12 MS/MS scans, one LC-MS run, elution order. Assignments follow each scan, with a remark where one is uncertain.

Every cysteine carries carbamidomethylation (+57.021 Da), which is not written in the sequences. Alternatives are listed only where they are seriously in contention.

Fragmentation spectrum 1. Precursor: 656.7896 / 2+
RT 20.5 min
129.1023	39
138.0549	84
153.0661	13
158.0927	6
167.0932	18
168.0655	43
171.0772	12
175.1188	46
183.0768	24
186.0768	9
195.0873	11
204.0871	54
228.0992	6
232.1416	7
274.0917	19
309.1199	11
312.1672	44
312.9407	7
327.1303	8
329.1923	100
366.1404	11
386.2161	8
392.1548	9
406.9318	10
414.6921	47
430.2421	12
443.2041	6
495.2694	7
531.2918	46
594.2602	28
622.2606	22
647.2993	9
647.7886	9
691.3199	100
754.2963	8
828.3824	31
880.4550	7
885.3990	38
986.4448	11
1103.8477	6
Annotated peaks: none made
Proposed peptide: not identified

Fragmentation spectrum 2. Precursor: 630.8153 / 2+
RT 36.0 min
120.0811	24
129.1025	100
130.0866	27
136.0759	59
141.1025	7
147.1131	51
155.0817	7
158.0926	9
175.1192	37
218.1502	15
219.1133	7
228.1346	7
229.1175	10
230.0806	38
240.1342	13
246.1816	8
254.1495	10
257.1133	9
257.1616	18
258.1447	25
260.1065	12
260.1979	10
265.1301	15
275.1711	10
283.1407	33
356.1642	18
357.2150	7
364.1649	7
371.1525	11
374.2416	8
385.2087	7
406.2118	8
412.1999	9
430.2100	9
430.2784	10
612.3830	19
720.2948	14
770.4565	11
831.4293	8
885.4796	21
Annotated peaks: none made
Proposed peptide: unidentified

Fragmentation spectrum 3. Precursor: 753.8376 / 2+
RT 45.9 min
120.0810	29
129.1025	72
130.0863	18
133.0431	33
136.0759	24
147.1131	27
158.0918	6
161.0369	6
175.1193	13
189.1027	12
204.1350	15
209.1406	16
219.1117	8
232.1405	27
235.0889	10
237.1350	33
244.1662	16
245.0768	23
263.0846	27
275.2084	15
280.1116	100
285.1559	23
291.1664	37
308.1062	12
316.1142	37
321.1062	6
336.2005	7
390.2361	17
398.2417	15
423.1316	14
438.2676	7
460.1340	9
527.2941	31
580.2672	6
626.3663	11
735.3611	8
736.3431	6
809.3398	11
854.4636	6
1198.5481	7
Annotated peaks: none made
Proposed peptide: no reliable match

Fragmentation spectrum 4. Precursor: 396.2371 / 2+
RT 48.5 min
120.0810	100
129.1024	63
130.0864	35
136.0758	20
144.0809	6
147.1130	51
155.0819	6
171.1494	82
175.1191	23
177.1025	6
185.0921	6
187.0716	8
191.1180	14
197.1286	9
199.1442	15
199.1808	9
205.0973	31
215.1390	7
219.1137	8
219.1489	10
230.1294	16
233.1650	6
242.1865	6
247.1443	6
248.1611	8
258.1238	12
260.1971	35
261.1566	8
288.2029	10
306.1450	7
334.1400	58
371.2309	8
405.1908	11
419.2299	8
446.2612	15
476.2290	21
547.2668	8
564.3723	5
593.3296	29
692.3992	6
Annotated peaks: y1 = 147.11, y2 = 260.20, y4 = 446.26, y5 = 593.33, y6 = 692.40, b2 = 199.14, y1-H2O = 129.10, y1-NH3 = 130.09, y2-H2O = 242.19, y3-H2O = 371.23, a2 = 171.15, internal FG-CO = 177.10, internal GE = 187.07, internal FG = 205.10, internal VF-CO = 219.15, internal VF = 247.14, internal FGE = 334.14, imm F = 120.08
Proposed peptide: VVFGEIK (90%)
Elemental formula: C38H62N8O10
Calculated monoisotopic mass: 790.4589 Da
Share of listed intensity explained: 71%
Bond coverage: 5 of 6

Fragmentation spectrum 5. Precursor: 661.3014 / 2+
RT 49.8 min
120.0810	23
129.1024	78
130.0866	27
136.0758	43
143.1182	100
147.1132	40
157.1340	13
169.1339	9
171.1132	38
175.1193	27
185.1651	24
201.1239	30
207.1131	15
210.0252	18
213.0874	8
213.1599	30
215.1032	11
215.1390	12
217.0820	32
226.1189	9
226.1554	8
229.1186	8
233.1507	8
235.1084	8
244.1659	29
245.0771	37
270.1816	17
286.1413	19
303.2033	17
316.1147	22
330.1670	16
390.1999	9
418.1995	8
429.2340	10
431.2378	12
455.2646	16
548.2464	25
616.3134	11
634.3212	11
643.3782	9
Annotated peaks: none made
Proposed peptide: no confident match

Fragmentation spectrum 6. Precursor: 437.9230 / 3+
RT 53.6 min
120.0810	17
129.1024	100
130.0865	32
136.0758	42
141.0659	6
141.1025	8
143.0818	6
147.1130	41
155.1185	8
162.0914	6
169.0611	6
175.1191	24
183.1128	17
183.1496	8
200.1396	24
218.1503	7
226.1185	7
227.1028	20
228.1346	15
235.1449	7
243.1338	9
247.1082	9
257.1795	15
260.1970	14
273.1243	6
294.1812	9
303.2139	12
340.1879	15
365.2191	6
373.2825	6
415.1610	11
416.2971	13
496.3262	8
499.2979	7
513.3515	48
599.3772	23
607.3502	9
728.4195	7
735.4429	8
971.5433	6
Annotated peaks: y1 = 147.11, y2 = 260.20, y3 = 373.28, y5 = 599.38, y6 = 728.42, y8 = 971.54, b2 = 228.13, y1-H2O = 129.10, y1-NH3 = 130.09, a2 = 200.14, internal PEI = 340.19
Proposed peptide: INLDKEPEILK (99%)
Elemental formula: C59H102N14O19
Calculated monoisotopic mass: 1310.7446 Da
Share of listed intensity explained: 44%
Bond coverage: 7 of 10

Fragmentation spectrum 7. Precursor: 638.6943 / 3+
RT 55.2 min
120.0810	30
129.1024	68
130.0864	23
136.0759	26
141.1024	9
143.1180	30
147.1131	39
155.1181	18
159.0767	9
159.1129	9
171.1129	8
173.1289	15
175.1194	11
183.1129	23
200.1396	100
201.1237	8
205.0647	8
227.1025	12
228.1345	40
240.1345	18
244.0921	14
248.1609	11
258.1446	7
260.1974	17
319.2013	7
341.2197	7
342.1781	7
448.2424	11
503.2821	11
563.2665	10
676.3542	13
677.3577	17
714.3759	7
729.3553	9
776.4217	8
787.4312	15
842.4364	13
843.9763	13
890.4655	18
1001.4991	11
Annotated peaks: y1 = 147.11, y2 = 260.20, y4 = 503.28, y13++ = 787.43, y14++ = 843.98, b2 = 228.13, b3 = 341.22, y1-H2O = 129.10, y1-NH3 = 130.09, a2 = 200.14
Proposed peptide: NLINTDRIEITKNEIK (90%)
Elemental formula: C82H144N24O28
Calculated monoisotopic mass: 1913.0582 Da
Share of listed intensity explained: 46%
Bond coverage: 5 of 15
Probable co-eluting peptide: ASVQNVLDEATK, 2+, precursor 637.83. Ions: b2 = 159.08, y2 = 248.16, b3 = 258.14, y4 = 448.24, y5 = 563.27, y6 = 676.35

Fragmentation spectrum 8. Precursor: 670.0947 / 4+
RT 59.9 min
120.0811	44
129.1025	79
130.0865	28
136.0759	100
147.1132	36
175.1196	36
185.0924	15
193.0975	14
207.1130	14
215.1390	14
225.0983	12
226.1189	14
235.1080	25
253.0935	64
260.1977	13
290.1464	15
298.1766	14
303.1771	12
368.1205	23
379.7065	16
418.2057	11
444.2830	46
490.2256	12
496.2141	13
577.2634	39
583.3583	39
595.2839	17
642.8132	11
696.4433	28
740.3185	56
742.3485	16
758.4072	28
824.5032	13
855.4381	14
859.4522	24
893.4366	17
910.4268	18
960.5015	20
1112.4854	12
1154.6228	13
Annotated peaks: none made
Proposed peptide: not identified

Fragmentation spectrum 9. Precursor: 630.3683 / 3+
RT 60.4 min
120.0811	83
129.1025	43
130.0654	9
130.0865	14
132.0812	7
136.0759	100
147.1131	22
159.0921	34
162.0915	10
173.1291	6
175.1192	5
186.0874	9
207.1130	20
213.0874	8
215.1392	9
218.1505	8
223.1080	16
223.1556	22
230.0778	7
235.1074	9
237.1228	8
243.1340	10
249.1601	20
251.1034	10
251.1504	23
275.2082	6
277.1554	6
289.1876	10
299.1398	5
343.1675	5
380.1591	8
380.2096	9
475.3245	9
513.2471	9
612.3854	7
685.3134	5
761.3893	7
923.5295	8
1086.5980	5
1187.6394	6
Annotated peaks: none made
Proposed peptide: no confident match

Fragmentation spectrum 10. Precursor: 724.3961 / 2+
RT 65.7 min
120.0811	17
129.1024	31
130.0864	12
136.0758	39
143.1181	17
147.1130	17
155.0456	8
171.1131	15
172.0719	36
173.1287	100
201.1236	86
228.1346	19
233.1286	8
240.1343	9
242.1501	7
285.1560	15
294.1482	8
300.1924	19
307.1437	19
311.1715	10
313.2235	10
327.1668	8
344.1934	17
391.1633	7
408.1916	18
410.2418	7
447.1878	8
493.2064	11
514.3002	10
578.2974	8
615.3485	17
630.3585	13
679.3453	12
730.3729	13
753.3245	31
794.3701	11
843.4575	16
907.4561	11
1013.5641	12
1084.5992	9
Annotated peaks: none made
Proposed peptide: unknown

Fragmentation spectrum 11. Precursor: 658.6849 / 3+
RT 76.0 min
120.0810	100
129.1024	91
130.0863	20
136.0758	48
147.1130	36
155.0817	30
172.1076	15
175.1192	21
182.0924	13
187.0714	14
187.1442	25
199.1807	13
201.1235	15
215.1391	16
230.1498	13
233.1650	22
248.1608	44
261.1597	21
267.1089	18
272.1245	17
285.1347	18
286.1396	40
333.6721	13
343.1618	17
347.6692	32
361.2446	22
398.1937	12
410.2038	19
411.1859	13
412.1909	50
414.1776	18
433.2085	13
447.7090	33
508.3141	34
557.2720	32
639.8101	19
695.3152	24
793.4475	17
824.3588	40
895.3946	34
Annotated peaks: y1 = 147.11, y2 = 248.16, y3 = 361.24, y4 = 508.31, y7 = 793.45, y1-H2O = 129.10, y1-NH3 = 130.09, y2-H2O = 230.15, b2-H2O = 182.09, b4-H2O = 410.20, b4-NH3 = 411.19, b5-H2O = 557.27, b6-NH3 = 695.32, b6-H2O++ = 347.67, b7-NH3 = 824.36, b7-H2O++ = 412.19, b8-NH3 = 895.39, b8-H2O++ = 447.71, b12-H2O++ = 639.81, a2 = 172.11, internal DA = 187.07, internal LT-CO = 187.14, internal LT = 215.14, internal FL-CO = 233.17, internal FL = 261.16, internal HE = 267.11, internal GVD = 272.12, internal FH = 285.13, internal VDA = 286.14, internal GVDA = 343.16, internal FHE = 414.18, internal DAVF = 433.21, imm F = 120.08
Proposed peptide: QAEVFHEAIGVDAVFLTK (90%)
Elemental formula: C91H140N22O27
Calculated monoisotopic mass: 1973.0258 Da
Share of listed intensity explained: 86%
Bond coverage: 5 of 17

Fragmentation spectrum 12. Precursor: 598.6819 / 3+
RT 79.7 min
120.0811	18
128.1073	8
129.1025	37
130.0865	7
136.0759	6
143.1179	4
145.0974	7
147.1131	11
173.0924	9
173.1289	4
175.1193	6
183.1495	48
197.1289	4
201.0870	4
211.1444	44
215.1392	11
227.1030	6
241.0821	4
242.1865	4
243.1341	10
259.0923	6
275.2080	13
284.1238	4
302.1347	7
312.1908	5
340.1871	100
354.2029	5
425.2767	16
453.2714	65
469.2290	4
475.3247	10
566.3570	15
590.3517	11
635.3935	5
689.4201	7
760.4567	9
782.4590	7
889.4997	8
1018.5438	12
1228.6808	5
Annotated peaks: none made
Proposed peptide: unknown

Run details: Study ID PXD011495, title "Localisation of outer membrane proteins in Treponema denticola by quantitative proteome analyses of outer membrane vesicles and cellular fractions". In terms of species, the sample is from Treponema denticola ATCC 35405. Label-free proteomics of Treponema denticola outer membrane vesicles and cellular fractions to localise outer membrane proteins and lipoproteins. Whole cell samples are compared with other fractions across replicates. The sample: strain: ATCC 35405. The peptides result from digestion with trypsin. Acquired on Q Exactive with HCD.